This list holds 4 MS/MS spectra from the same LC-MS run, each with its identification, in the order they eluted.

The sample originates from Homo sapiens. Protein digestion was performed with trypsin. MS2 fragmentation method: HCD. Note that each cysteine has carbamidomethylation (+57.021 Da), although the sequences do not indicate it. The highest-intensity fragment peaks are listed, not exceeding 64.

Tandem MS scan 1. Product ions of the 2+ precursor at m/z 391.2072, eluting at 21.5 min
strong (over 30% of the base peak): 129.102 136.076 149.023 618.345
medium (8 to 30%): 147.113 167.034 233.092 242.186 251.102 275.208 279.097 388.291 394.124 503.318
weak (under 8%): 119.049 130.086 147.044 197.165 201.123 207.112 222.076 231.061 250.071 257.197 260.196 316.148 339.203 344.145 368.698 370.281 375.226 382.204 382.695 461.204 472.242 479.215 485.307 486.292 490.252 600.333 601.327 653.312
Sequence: YDDIKK
Confidence: very high
Could also be: n/a
Elemental formula: C35H56N8O12
Error: -2.5 ppm
Bonds covered: 5 of 5
Protein match: Glyceraldehyde-3-phosphate dehydrogenase (GAPDH, P04406)
Protein positions: 255-260
Species: Homo sapiens
Measured neutral mass: 780.400 Da
Stretches of unproven order: none
Annotated peaks: {"immonium Y": 136.076, "y1-H2O": 129.102, "y5": 618.345, "y4": 503.318, "y3": 388.291, "a2": 251.102, "b3": 394.124, "y2": 275.208, "b2": 279.097, "y1": 147.113, "int(IK)": 242.186, "y1-NH3": 130.086, "y2-H2O": 257.197, "precursor-NH3++": 382.695, "y5-H2O": 600.333, "int(DDI)": 344.145, "y4-NH3": 486.292, "y4-H2O": 485.307, "y3-H2O": 370.281, "int(DD)": 231.061, "int(DDIK)": 472.242, "precursor-H2O++": 382.204}

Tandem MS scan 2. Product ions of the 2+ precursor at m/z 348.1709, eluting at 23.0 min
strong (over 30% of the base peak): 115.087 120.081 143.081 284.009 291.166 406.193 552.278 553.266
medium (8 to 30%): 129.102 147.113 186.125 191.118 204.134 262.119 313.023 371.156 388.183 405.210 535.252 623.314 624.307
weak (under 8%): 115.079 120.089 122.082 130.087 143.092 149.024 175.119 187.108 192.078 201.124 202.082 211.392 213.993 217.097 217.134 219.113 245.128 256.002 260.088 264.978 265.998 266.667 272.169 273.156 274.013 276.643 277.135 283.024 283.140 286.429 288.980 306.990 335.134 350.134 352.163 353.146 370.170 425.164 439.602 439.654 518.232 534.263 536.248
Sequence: AAFN(+0.98)SGK
Confidence: very high
Could also be: n/a
Elemental formula: C30H46N8O11
Error: -1.9 ppm
Bonds covered: 5 of 6
Protein match: Glyceraldehyde-3-phosphate dehydrogenase (GAPDH, P04406)
Protein positions: 21-27
Species: Homo sapiens
Measured neutral mass: 694.327 Da
Stretches of unproven order: none
Annotated peaks: {"y3": 291.166, "a2": 115.087, "immonium F": 120.081, "y5": 553.266, "y4": 406.193, "b2": 143.081, "y2": 204.134, "y1-H2O": 129.102, "y5-H2O": 535.252, "y1": 147.113, "y4-H2O": 388.183, "int(AF-CO)": 191.118, "y2-H2O": 186.125, "y1-NH3": 130.087, "y3-H2O": 273.156, "y5++": 277.135, "int(AF)": 219.113, "int(FN(+0.98)S)": 350.134, "int(N(+0.98)SG)": 260.088, "y2-NH3": 187.108}

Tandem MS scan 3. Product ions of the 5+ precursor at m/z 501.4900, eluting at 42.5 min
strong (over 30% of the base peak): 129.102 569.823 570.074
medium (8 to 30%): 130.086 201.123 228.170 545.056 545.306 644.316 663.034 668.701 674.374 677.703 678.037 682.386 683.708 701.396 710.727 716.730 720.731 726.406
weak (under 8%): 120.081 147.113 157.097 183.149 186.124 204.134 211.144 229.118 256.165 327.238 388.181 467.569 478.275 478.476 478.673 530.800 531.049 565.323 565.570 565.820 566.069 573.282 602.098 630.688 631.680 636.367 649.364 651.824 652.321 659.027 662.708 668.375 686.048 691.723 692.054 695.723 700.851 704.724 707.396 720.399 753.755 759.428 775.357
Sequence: VKVGVNGFGRIGRLVTRAAFNSGK
Confidence: high
Could also be: n/a
Elemental formula: C111H187N37O29
Error: -6.4 ppm
Bonds covered: 7 of 23
Protein match: Glyceraldehyde-3-phosphate dehydrogenase (GAPDH, P04406)
Protein positions: 4-27
Species: Homo sapiens
Measured neutral mass: 2502.414 Da
Stretches of unproven order: V1-K2, G7-S22
Annotated peaks: {"y1-H2O": 129.102, "y21+++": 726.406, "y1-NH3": 130.086, "y19+++": 674.374, "b2": 228.170, "y1": 147.113, "y22+++": 759.428, "y20+++": 707.396, "b3": 327.238, "y4-NH3": 388.181, "immonium F": 120.081, "y2": 204.134, "y18+++": 636.367, "y2-H2O": 186.124, "b2-NH3": 211.144}

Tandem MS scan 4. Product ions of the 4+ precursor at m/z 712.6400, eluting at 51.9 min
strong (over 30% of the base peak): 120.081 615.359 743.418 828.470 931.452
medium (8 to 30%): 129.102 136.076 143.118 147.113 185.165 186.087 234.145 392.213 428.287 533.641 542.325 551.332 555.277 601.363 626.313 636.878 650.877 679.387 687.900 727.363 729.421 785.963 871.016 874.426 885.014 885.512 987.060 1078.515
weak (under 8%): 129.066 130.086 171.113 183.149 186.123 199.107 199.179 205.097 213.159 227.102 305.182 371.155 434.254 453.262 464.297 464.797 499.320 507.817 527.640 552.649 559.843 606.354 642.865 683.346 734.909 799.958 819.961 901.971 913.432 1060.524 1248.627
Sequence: RVGRIVFVSSQAGQLGLFGFTAYSASK as its M+1 isotope
Confidence: high
Could also be: n/a
Elemental formula: C130H204N36O36
Bonds covered: 19 of 26
Protein match: 3-ketodihydrosphingosine reductase (KDSR, Q06136)
Protein positions: 164-190
Species: Homo sapiens
Measured neutral mass: 2846.531 Da (M+1 peak)
Stretches of unproven order: R1-V8
Annotated peaks: {"b14++": 743.418, "b16++": 828.470, "b2-NH3++": 120.081, "b11++": 615.359, "y9": 931.452, "y1-H2O": 129.102, "int(IV-CO)": 185.165, "b12++": 650.877, "b13++": 679.387, "b17++ isotope": 885.512, "y10": 1078.515, "y7": 727.363, "b17++": 885.014, "y5": 555.277, "y4": 392.213, "y6": 626.313, "immonium Y": 136.076, "b15+++": 533.641, "y8": 874.426, "b10++": 551.332, "y1": 147.113, "int(LG-CO)": 143.118, "y2": 234.145, "b10-H2O++": 542.325, "b19++": 987.060, "int(GQ)": 186.087, "y1-NH3": 130.086, "int(AG)": 129.066, "int(LG)": 171.113, "int(IV)": 213.159, "b16+++": 552.649, "y3": 305.182, "b15++": 799.958, "b14-NH3++": 734.909, "b9++": 507.817, "y9-H2O": 913.432, "b8++ isotope": 464.797, "b16-NH3++": 819.961, "b12+++": 434.254, "b8++": 464.297, "b13+++": 453.262, "b11-H2O++": 606.354, "int(FG)": 205.097, "y12": 1248.627}